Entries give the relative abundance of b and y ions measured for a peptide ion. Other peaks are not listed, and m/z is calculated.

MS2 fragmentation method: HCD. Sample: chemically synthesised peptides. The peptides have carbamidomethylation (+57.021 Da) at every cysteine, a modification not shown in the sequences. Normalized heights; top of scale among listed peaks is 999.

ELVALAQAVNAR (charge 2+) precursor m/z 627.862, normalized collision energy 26
	175.119 / 50 <y(1)>
	243.134 / 370 <b(2)>
	246.156 / 40 <y(2)>
	329.685 / 10 <y(6)(2+)>
	342.202 / 220 <b(3)>
	360.199 / 140 <y(3)>
	365.204 / 20 <y(7)(2+)>
	413.239 / 250 <b(4)>
	421.746 / 50 <y(8)(2+)>
	457.264 / 50 <y(9)(2+)>
	459.267 / 160 <y(4)>
	506.799 / 130 <y(10)(2+)>
	526.324 / 130 <b(5)>
	530.305 / 290 <y(5)>
	597.361 / 100 <b(6)>
	658.363 / 490 <y(6)>
	725.419 / 40 <b(7)>
	729.400 / 999 <y(7)>
	796.456 / 60 <b(8)>
	842.484 / 490 <y(8)>
	895.525 / 30 <b(9)>
	913.521 / 599 <y(9)>
	1012.590 / 200 <y(10)>

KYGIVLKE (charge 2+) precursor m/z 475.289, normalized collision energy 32
	148.060 / 480 <y(1)>
	276.155 / 999 <y(2)>
	292.166 / 120 <b(2)>
	349.187 / 40 <b(3)>
	389.239 / 400 <y(3)>
	462.271 / 200 <b(4)>
	488.308 / 200 <y(4)>
	561.340 / 400 <b(5)>
	658.413 / 480 <y(6)>
	802.519 / 80 <b(7)>
	821.477 / 480 <y(7)>

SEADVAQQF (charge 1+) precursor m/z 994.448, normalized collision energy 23
	166.086 / 30 <y(1)>
	217.082 / 20 <b(2)>
	288.119 / 30 <b(3)>
	294.145 / 280 <y(2)>
	403.146 / 140 <b(4)>
	422.203 / 509 <y(3)>
	493.241 / 559 <y(4)>
	502.214 / 460 <b(5)>
	573.251 / 430 <b(6)>
	592.309 / 120 <y(5)>
	701.310 / 839 <b(7)>
	707.336 / 70 <y(6)>
	778.373 / 130 <y(7)>
	829.369 / 999 <b(8)>

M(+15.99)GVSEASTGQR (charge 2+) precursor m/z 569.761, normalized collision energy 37
	175.119 / 80 <y(1)>
	205.064 / 360 <b(2)>
	304.133 / 370 <b(3)>
	360.199 / 50 <y(3)>
	391.165 / 20 <b(4)>
	461.247 / 60 <y(4)>
	548.279 / 200 <y(5)>
	619.316 / 360 <y(6)>
	748.358 / 190 <y(7)>
	835.390 / 999 <y(8)>
	934.459 / 110 <y(9)>
	991.480 / 110 <y(10)>

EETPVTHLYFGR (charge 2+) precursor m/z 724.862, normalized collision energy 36
	175.119 / 150 <y(1)>
	232.140 / 110 <y(2)>
	259.092 / 390 <b(2)>
	360.140 / 40 <b(3)>
	379.209 / 200 <y(3)>
	396.711 / 220 <y(6)(2+)>
	447.235 / 270 <y(7)(2+)>
	496.769 / 60 <y(8)(2+)>
	542.272 / 579 <y(4)>
	545.296 / 400 <y(9)(2+)>
	595.819 / 90 <y(10)(2+)>
	655.356 / 659 <y(5)>
	657.309 / 10 <b(6)>
	792.415 / 659 <y(6)>
	794.368 / 20 <b(7)>
	893.463 / 999 <y(7)>
	907.452 / 10 <b(8)>
	992.531 / 300 <y(8)>
	1089.584 / 909 <y(9)>
	1190.632 / 120 <y(10)>

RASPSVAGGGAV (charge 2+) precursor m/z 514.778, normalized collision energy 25
	118.086 / 230 <y(1)>
	189.123 / 120 <y(2)>
	246.145 / 70 <y(3)>
	315.178 / 80 <b(3)>
	335.188 / 40 <b(7)(2+)>
	360.188 / 110 <y(5)>
	363.698 / 70 <b(8)(2+)>
	392.209 / 330 <b(9)(2+)>
	420.720 / 999 <b(10)(2+)>
	431.225 / 120 <y(6)>
	456.238 / 460 <b(11)(2+)>
	598.331 / 260 <b(6)>
	669.368 / 260 <b(7)>
	726.389 / 80 <b(8)>
	783.411 / 100 <b(9)>
	840.432 / 509 <b(10)>
	911.469 / 400 <b(11)>

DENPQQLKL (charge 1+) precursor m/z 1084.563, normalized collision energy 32
	245.077 / 200 <b(2)>
	260.197 / 150 <y(2)>
	359.120 / 500 <b(3)>
	456.173 / 200 <b(4)>
	501.340 / 270 <y(4)>
	584.231 / 330 <b(5)>
	712.290 / 609 <b(6)>
	726.451 / 999 <y(6)>
	825.374 / 609 <b(7)>
	840.494 / 210 <y(7)>
	969.536 / 110 <y(8)>

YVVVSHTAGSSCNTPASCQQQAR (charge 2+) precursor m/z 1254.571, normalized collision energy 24
	175.119 / 260 <y(1)>
	246.156 / 160 <y(2)>
	362.207 / 170 <b(3)>
	502.273 / 160 <y(4)>
	786.414 / 410 <b(7)>
	857.452 / 300 <b(8)>
	877.394 / 190 <y(7)>
	914.473 / 180 <b(9)>
	980.921 / 270 <y(18)(2+)>
	1024.437 / 460 <y(19)(2+)>
	1045.484 / 999 <y(9)>
	1073.971 / 509 <y(20)(2+)>
	1123.505 / 310 <y(21)(2+)>
	1463.658 / 480 <b(14)>
	1507.638 / 200 <y(13)>
	1594.670 / 230 <y(14)>
	1651.691 / 280 <y(15)>
	1722.728 / 480 <y(16)>
	1823.776 / 420 <y(17)>

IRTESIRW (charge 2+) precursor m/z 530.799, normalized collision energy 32
	205.097 / 170 <y(1)>
	270.192 / 100 <b(2)>
	361.198 / 130 <y(2)>
	428.754 / 599 <b(7)(2+)>
	474.257 / 250 <y(7)(2+)>
	500.283 / 280 <b(4)>
	561.314 / 230 <y(4)>
	587.315 / 380 <b(5)>
	690.357 / 150 <y(5)>
	700.399 / 360 <b(6)>
	791.405 / 999 <y(6)>

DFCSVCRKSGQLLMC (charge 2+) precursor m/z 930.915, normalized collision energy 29
	179.048 / 999 <y(1)>
	263.103 / 260 <b(2)>
	310.089 / 809 <y(2)>
	510.165 / 100 <b(4)>
	536.257 / 90 <y(4)>
	609.234 / 80 <b(5)>
	663.290 / 220 <b(11)(2+)>
	664.316 / 100 <y(5)>
	719.832 / 599 <b(12)(2+)>
	721.337 / 70 <y(6)>
	776.374 / 749 <b(13)(2+)>
	799.867 / 240 <y(13)(2+)>
	841.894 / 699 <b(14)(2+)>
	873.401 / 529 <y(14)(2+)>
	925.365 / 190 <b(7)>
	1053.460 / 430 <b(8)>
	1140.492 / 220 <b(9)>
	1197.514 / 120 <b(10)>
	1252.596 / 150 <y(10)>
	1325.573 / 230 <b(11)>
	1351.664 / 110 <y(11)>
	1438.696 / 420 <y(12)>
	1682.781 / 80 <b(14)>

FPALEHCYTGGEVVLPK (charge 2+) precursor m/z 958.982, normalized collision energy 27
	147.113 / 78 <y(1)>
	244.166 / 999 <y(2)>
	316.166 / 78 <b(3)>
	357.250 / 211 <y(3)>
	558.292 / 89 <b(5)>
	680.340 / 122 <y(12)(2+)>
	681.793 / 355 <b(12)(2+)>
	695.351 / 166 <b(6)>
	731.327 / 477 <b(13)(2+)>
	780.861 / 233 <b(14)(2+)>
	801.403 / 189 <y(14)(2+)>
	836.922 / 144 <y(15)(2+)>
	837.403 / 144 <b(15)(2+)>
	855.382 / 78 <b(7)>
	885.448 / 189 <y(16)(2+)>
	1018.445 / 78 <b(8)>
	1176.514 / 78 <b(10)>
	1222.614 / 189 <y(11)>
	1359.673 / 200 <y(12)>
	1362.578 / 178 <b(12)>
	1461.647 / 166 <b(13)>
	1488.715 / 111 <y(13)>
	1560.715 / 289 <b(14)>
	1673.799 / 655 <b(15)>

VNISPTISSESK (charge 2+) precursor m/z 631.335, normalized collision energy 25
	147.113 / 40 <y(1)>
	214.119 / 839 <b(2)>
	234.145 / 30 <y(2)>
	327.203 / 300 <b(3)>
	363.187 / 10 <y(3)>
	414.235 / 260 <b(4)>
	424.722 / 160 <y(8)(2+)>
	450.219 / 30 <y(4)>
	468.238 / 50 <y(9)(2+)>
	524.780 / 30 <y(10)(2+)>
	537.251 / 100 <y(5)>
	581.801 / 40 <y(11)(2+)>
	650.336 / 30 <y(6)>
	725.419 / 20 <b(7)>
	751.383 / 40 <y(7)>
	848.436 / 999 <y(8)>
	935.468 / 819 <y(9)>
	1048.552 / 410 <y(10)>
	1162.595 / 60 <y(11)>

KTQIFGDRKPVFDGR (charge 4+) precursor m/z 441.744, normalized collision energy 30
	175.119 / 206 <y(1)>
	232.140 / 999 <y(2)>
	247.622 / 132 <y(4)(2+)>
	325.523 / 73 <y(8)(3+)>
	345.682 / 88 <y(6)(2+)>
	347.167 / 955 <y(3)>
	358.208 / 132 <b(3)>
	382.872 / 29 <y(10)(3+)>
	409.730 / 29 <y(7)(2+)>
	424.247 / 73 <b(11)(3+)>
	431.895 / 132 <y(11)(3+)>
	469.589 / 73 <y(12)(3+)>
	471.293 / 279 <b(4)>
	473.759 / 59 <b(8)(2+)>
	487.780 / 118 <y(8)(2+)>
	494.236 / 970 <y(4)>
	511.612 / 73 <b(13)(3+)>
	512.276 / 118 <y(13)(3+)>
	537.806 / 147 <b(9)(2+)>
	545.294 / 59 <y(9)(2+)>
	545.958 / 514 <y(14)(3+)>
	573.804 / 735 <y(10)(2+)>
	593.304 / 73 <y(5)>
	635.867 / 132 <b(11)(2+)>
	647.339 / 999 <y(11)(2+)>
	690.357 / 103 <y(6)>
	703.881 / 691 <y(12)(2+)>
	767.910 / 59 <y(13)(2+)>
	946.510 / 44 <b(8)>

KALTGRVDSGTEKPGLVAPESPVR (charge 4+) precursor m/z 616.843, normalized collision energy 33
	175.119 / 130 <y(1)>
	186.124 / 10 <y(3)(2+)>
	200.139 / 60 <b(2)>
	313.223 / 30 <b(3)>
	342.687 / 290 <y(6)(2+)>
	371.240 / 40 <y(3)>
	378.206 / 50 <y(7)(2+)>
	421.248 / 60 <b(8)(2+)>
	458.272 / 230 <y(4)>
	480.932 / 10 <b(14)(3+)>
	537.634 / 90 <b(16)(3+)>
	543.799 / 30 <b(11)(2+)>
	561.319 / 260 <y(11)(2+)>
	570.656 / 80 <b(17)(3+)>
	587.315 / 120 <y(5)>
	594.335 / 120 <b(18)(3+)>
	608.320 / 170 <b(12)(2+)>
	613.327 / 50 <y(18)(3+)>
	625.367 / 40 <y(12)(2+)>
	672.367 / 90 <b(13)(2+)>
	684.367 / 999 <y(6)>
	718.050 / 90 <y(21)(3+)>
	749.405 / 30 <b(15)(2+)>
	755.405 / 539 <y(7)>
	755.745 / 240 <y(22)(3+)>
	768.923 / 20 <y(15)(2+)>
	779.424 / 340 <y(23)(3+)>
	805.947 / 30 <b(16)(2+)>
	812.439 / 50 <y(16)(2+)>
	854.473 / 260 <y(8)>
	855.481 / 110 <b(17)(2+)>
	890.999 / 40 <b(18)(2+)>
	967.557 / 40 <y(9)>
	1024.579 / 80 <y(10)>
	1121.631 / 170 <y(11)>
	1215.633 / 100 <b(12)>